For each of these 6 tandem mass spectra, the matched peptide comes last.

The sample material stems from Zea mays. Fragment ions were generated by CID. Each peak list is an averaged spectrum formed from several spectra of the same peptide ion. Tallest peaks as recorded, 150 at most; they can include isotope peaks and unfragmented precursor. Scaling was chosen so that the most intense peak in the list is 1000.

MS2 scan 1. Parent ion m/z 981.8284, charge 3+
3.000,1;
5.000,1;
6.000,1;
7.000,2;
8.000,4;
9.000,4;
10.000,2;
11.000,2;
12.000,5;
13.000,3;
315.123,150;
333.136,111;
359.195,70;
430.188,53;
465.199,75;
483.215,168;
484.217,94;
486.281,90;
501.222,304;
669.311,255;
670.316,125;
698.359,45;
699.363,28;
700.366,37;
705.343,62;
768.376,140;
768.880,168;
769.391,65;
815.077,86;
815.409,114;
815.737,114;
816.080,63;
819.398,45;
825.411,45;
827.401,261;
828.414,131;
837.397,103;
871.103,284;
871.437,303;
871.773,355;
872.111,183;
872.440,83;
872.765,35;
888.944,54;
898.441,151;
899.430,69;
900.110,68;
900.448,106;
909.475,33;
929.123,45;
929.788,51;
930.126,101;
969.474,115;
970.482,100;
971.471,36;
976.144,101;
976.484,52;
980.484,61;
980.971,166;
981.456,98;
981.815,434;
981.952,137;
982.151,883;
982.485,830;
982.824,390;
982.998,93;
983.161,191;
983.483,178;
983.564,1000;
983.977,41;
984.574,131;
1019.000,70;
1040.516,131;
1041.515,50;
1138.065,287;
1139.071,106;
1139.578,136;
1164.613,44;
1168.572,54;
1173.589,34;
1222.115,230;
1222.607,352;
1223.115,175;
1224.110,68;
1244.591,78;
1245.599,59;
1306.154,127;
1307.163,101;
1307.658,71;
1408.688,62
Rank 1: SASSPAPAPAAASLQTPAAGAGAAAAPSFHPSR [90%]
Elemental formula: C127H199N39O42; Share of listed intensity explained: 58%
Ions assigned: 359.195 = y3, 827.401 = y7, 898.441 = y8, 969.474 = y9, 1040.516 = y10, 1168.572 = y12, 768.376 = y17²⁺, 1138.065 = y25²⁺, 1173.589 = y26²⁺, 1222.115 = y27²⁺, 1306.154 = y29²⁺, 900.110 = y30³⁺, 929.123 = y31³⁺, 333.136 = b4, 430.188 = b5, 501.222 = b6, 669.311 = b8, 837.397 = b10, 1408.688 = b16, 315.123 = b4-H2O, 483.215 = b6-H2O, 819.398 = b10-H2O, 976.144 = p-NH3³⁺, 981.815 = p³⁺, 484.217 = b6-H2O+i, 670.316 = b8+i, 768.880 = y17²⁺+i, 769.391 = y17²⁺+2i, 828.414 = y7+i, 899.430 = y8+i, 900.448 = y30³⁺+i, 970.482 = y9+i, 971.471 = y9+2i, 976.484 = p-NH3³⁺+i, 982.151 = p³⁺+i, 982.485 = p³⁺+2i, 982.824 = p³⁺+3i, 1041.515 = y10+i, 1222.607 = y27²⁺+i, 1223.115 = y27²⁺+2i

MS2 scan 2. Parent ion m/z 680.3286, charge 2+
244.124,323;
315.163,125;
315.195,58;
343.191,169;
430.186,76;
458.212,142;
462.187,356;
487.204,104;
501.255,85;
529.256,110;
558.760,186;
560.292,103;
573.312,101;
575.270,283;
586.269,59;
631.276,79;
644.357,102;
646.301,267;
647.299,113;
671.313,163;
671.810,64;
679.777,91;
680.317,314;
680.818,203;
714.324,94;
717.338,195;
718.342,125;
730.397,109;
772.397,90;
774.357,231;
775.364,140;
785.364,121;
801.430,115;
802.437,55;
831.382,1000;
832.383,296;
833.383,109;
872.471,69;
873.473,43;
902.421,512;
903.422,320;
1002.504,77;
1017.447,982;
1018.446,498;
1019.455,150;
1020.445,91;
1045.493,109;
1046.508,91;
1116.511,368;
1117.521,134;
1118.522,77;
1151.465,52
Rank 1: SGVVDAGGAAIN[Deamidated]GDR [99%]
Elemental formula: C54H90N18O23; Share of listed intensity explained: 84%
Ions assigned: 462.187 = y4, 575.270 = y5, 646.301 = y6, 717.338 = y7, 774.357 = y8, 831.382 = y9, 902.421 = y10, 1017.447 = y11, 1116.511 = y12, 558.760 = y12²⁺, 244.124 = b3, 343.191 = b4, 458.212 = b5, 529.256 = b6, 586.269 = b7, 714.324 = b9, 785.364 = b10, 315.195 = a4, 501.255 = a6, 671.313 = p-H2O²⁺, 680.317 = p²⁺, 647.299 = y6+i, 671.810 = p-H2O²⁺+i, 680.818 = p²⁺+i, 718.342 = y7+i, 775.364 = y8+i, 832.383 = y9+i, 833.383 = y9+2i, 903.422 = y10+i, 1018.446 = y11+i, 1019.455 = y11+2i, 1020.445 = y11+3i, 1117.521 = y12+i, 1118.522 = y12+2i

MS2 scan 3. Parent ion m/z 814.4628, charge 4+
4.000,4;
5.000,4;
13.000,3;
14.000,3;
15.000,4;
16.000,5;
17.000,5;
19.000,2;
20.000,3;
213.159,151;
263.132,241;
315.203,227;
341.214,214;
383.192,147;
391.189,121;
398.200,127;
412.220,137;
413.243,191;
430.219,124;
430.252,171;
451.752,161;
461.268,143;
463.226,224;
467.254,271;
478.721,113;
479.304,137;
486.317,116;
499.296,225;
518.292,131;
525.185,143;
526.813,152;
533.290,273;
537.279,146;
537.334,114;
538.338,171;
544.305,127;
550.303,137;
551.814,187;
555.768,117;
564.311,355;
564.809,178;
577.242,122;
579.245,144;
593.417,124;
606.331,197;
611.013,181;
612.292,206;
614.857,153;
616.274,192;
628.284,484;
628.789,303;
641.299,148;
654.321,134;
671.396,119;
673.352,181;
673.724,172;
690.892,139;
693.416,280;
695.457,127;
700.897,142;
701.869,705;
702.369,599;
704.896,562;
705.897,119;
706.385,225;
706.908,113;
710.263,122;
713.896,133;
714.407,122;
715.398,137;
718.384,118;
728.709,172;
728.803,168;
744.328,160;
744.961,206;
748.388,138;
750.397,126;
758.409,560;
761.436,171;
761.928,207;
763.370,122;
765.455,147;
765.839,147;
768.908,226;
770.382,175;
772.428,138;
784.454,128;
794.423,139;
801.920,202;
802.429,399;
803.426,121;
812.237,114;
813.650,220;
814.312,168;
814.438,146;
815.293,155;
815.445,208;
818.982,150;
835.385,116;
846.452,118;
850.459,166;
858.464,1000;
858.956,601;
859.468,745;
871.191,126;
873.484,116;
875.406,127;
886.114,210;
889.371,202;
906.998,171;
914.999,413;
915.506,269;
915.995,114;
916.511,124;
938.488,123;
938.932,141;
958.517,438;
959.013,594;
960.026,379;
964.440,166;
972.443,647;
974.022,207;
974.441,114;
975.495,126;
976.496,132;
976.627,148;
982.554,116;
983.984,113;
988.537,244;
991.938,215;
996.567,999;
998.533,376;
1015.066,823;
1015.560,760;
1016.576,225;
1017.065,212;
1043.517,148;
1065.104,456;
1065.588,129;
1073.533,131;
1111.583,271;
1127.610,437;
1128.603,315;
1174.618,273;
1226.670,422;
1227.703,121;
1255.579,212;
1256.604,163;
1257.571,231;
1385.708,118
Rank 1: RPLLLTSTGGMVISLISLGTALTVVGHHPDAK [90%]
Elemental formula: C145H248N40O42S; Share of listed intensity explained: 40%
Ions assigned: 430.219 = y4, 673.352 = y13²⁺, 701.869 = y14²⁺, 758.409 = y15²⁺, 801.920 = y16²⁺, 858.464 = y17²⁺, 914.999 = y18²⁺, 958.517 = y19²⁺, 1015.066 = y20²⁺, 996.567 = b10, 1127.610 = b11, 564.311 = b11²⁺, 1226.670 = b12, 713.896 = b14²⁺, 412.220 = y4-H2O, 744.328 = y7-NH3, 1043.517 = y10-NH3, 1385.708 = y14-NH3, 461.268 = b9-H2O²⁺, 704.896 = b14-H2O²⁺, 761.436 = b15-H2O²⁺, 761.928 = b15-NH3²⁺, 814.438 = p⁴⁺, 564.809 = b11²⁺+i, 702.369 = y14²⁺+i, 714.407 = b14²⁺+i, 858.956 = y17²⁺+i, 859.468 = y17²⁺+2i, 915.506 = y18²⁺+i, 915.995 = y18²⁺+2i, 916.511 = y18²⁺+3i, 959.013 = y19²⁺+i, 1015.560 = y20²⁺+i, 1128.603 = b11+i

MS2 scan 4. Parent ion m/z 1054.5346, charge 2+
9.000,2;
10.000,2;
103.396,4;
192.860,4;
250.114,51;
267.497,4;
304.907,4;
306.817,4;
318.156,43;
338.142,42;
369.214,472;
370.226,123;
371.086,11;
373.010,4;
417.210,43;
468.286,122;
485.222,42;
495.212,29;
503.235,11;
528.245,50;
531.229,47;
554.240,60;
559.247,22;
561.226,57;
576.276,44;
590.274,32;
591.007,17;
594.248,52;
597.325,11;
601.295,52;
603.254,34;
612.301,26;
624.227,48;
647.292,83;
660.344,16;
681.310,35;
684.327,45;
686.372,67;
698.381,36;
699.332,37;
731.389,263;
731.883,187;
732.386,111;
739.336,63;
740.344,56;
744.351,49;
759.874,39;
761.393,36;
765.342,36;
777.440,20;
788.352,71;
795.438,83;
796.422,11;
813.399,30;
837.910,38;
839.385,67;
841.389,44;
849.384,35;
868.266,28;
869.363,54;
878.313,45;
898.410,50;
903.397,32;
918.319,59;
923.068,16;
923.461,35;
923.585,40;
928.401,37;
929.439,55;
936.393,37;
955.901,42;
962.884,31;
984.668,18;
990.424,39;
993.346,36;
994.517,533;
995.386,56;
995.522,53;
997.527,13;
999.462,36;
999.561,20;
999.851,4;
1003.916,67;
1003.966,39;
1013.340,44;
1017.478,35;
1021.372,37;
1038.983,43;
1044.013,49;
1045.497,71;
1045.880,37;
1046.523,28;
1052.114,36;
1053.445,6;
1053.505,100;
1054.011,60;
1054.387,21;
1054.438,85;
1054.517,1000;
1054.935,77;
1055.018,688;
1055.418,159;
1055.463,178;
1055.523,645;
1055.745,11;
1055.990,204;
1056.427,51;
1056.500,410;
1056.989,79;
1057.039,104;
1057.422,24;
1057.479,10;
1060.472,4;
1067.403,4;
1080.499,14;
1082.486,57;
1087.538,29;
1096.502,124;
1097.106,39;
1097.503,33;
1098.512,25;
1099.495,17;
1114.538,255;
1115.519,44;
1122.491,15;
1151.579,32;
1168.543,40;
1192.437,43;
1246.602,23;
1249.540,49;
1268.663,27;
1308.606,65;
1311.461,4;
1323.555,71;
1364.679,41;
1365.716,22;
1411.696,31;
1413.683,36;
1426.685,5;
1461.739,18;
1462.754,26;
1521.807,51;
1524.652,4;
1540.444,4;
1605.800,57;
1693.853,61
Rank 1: SNTLSSGPPSSVPQATEVPPR [99%]
Elemental formula: C89H146N26O33; Share of listed intensity explained: 50%
Ions assigned: 369.214 = y3, 468.286 = y4, 597.325 = y5, 698.381 = y6, 994.517 = y9, 1364.679 = y13, 1461.739 = y14, 731.389 = y14²⁺, 759.874 = y15²⁺, 1605.800 = y16, 503.235 = b5, 590.274 = b6, 647.292 = b7, 744.351 = b8, 841.389 = b9, 928.401 = b10, 1114.538 = b12, 837.910 = y17-H2O²⁺, 485.222 = b5-H2O, 1096.502 = b12-H2O, 813.399 = a9, 1045.497 = p-H2O²⁺, 1054.517 = p²⁺, 731.883 = y14²⁺+i, 732.386 = y14²⁺+2i, 995.522 = y9+i, 1055.018 = p²⁺+i, 1055.523 = p²⁺+2i, 1097.503 = b12-H2O+i, 1098.512 = b12-H2O+2i, 1462.754 = y14+i

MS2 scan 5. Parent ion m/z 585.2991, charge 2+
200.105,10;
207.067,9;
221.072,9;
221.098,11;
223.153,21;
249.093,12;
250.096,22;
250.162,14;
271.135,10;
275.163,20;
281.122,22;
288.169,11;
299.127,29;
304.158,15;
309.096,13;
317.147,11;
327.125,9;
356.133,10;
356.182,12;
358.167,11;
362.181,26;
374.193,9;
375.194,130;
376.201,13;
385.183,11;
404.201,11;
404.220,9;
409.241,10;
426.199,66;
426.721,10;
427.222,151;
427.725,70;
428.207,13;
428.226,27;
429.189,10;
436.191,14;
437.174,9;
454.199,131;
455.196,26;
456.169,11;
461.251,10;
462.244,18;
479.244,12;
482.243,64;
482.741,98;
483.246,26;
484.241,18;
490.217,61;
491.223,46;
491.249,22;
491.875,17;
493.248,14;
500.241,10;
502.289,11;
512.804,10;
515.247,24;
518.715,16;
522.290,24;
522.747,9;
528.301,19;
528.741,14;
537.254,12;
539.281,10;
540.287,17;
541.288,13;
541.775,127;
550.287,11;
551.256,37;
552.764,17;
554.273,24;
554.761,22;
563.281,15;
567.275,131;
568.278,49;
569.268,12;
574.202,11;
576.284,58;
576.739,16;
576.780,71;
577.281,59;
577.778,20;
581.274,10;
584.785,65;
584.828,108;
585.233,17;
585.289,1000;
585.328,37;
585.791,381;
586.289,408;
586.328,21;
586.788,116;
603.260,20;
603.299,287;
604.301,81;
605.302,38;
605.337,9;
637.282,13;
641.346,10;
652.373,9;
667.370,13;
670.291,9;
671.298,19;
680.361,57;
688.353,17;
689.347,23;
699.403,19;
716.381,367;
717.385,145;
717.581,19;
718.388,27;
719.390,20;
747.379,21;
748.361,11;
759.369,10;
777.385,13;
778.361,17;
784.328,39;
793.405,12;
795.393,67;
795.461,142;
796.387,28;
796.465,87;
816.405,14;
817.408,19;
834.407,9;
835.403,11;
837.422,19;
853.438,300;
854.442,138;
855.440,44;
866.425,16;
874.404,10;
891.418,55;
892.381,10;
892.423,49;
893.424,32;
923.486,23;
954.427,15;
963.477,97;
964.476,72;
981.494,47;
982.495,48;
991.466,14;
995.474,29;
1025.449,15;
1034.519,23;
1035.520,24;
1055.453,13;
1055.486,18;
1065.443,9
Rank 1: STQHLLDAER [99%]
Elemental formula: C48H80N16O18; Share of listed intensity explained: 73%
Ions assigned: 304.158 = y2, 375.194 = y3, 490.217 = y4, 603.299 = y5, 716.381 = y6, 853.438 = y7, 427.222 = y7²⁺, 981.494 = y8, 491.249 = y8²⁺, 541.775 = y9²⁺, 317.147 = b3, 454.199 = b4, 567.275 = b5, 680.361 = b6, 795.393 = b7, 866.425 = b8, 995.474 = b9, 358.167 = y3-NH3, 963.477 = y8-H2O, 482.243 = y8-H2O²⁺, 482.741 = y8-NH3²⁺, 299.127 = b3-H2O, 436.191 = b4-H2O, 437.174 = b4-NH3, 777.385 = b7-H2O, 778.361 = b7-NH3, 426.199 = a4, 539.281 = a5, 652.373 = a6, 576.284 = p-H2O²⁺, 576.780 = p-NH3²⁺, 585.289 = p²⁺, 429.189 = internal LDAE, 376.201 = y3+i, 427.725 = y7²⁺+i, 428.226 = y7²⁺+2i, 455.196 = b4+i, 483.246 = y8-NH3²⁺+i, 568.278 = b5+i, 577.281 = p-NH3²⁺+i, 577.778 = p-NH3²⁺+2i, 585.791 = p²⁺+i, 586.289 = p²⁺+2i, 586.788 = p²⁺+3i, 604.301 = y5+i, 605.302 = y5+2i, 717.385 = y6+i, 718.388 = y6+2i, 719.390 = y6+3i, 796.387 = b7+i, 854.442 = y7+i, 855.440 = y7+2i, 964.476 = y8-H2O+i, 982.495 = y8+i

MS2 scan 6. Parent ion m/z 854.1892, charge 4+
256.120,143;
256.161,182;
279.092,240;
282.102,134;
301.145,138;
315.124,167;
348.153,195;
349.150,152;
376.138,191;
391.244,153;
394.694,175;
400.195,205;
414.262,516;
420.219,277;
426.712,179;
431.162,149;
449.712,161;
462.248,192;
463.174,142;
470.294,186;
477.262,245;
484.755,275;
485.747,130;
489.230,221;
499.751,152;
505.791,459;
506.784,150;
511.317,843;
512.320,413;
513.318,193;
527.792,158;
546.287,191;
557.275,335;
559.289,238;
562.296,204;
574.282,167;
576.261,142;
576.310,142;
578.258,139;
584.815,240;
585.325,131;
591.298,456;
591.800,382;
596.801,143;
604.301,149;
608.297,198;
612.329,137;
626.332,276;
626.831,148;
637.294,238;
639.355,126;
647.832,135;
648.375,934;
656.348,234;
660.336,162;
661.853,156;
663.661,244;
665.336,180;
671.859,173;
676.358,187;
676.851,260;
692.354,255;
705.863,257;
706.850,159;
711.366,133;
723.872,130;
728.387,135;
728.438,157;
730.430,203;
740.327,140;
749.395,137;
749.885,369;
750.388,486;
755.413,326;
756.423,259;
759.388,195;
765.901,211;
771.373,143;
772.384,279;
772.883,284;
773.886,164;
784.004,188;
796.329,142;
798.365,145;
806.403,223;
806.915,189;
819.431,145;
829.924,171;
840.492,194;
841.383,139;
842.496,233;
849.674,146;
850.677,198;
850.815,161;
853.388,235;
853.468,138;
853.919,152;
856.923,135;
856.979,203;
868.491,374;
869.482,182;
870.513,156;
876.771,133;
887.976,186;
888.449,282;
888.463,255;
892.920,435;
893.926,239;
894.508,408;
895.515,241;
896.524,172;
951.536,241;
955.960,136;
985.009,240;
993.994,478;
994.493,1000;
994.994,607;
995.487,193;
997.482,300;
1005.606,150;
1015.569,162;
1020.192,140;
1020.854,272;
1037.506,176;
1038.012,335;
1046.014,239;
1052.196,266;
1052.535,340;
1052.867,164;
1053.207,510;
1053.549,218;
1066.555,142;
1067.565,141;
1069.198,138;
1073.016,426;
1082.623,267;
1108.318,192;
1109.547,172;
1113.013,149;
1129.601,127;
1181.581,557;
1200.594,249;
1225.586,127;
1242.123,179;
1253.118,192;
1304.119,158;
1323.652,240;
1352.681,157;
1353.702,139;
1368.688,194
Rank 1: QMPPPQHVVLAAASPDYLFGLDN[Deamidated]GFVHPPAVK [90%]
Elemental formula: C159H237N39O43S; Share of listed intensity explained: 50%
Ions assigned: 414.262 = y4, 511.317 = y5, 256.161 = y5²⁺, 648.375 = y6, 894.508 = y8, 951.536 = y9, 1066.555 = y10, 1181.581 = y11, 591.298 = y11²⁺, 647.832 = y12²⁺, 676.358 = y13²⁺, 749.885 = y14²⁺, 806.403 = y15²⁺, 887.976 = y16²⁺, 993.994 = y18²⁺, 1037.506 = y19²⁺, 1073.016 = y20²⁺, 1200.594 = y23²⁺, 1052.196 = y30³⁺, 730.430 = y7-NH3, 985.009 = y18-H2O²⁺, 798.365 = b7-H2O, 449.712 = b8-NH3²⁺, 997.482 = b9-NH3, 1109.547 = b10-H2O, 626.332 = b12-H2O²⁺, 1323.652 = b13-NH3, 661.853 = b13-H2O²⁺, 705.863 = b14-NH3²⁺, 892.920 = b17-H2O²⁺, 849.674 = p-H2O⁴⁺, 301.145 = internal AAAS, 420.219 = internal PPPQ, 462.248 = internal PQHV, 463.174 = internal SPDY, 489.230 = internal PDYL, 557.275 = internal PPPQH, 559.289 = internal PPQHV, 656.348 = internal PPPQHV, 512.320 = y5+i, 513.318 = y5+2i, 591.800 = y11²⁺+i, 626.831 = b12-H2O²⁺+i, 676.851 = y13²⁺+i, 750.388 = y14²⁺+i, 806.915 = y15²⁺+i, 888.463 = y16²⁺+i, 895.515 = y8+i, 896.524 = y8+2i, 994.493 = y18²⁺+i, 994.994 = y18²⁺+2i, 995.487 = y18²⁺+3i, 1038.012 = y19²⁺+i, 1052.535 = y30³⁺+i, 1052.867 = y30³⁺+2i, 1053.207 = y30³⁺+3i, 1067.565 = y10+i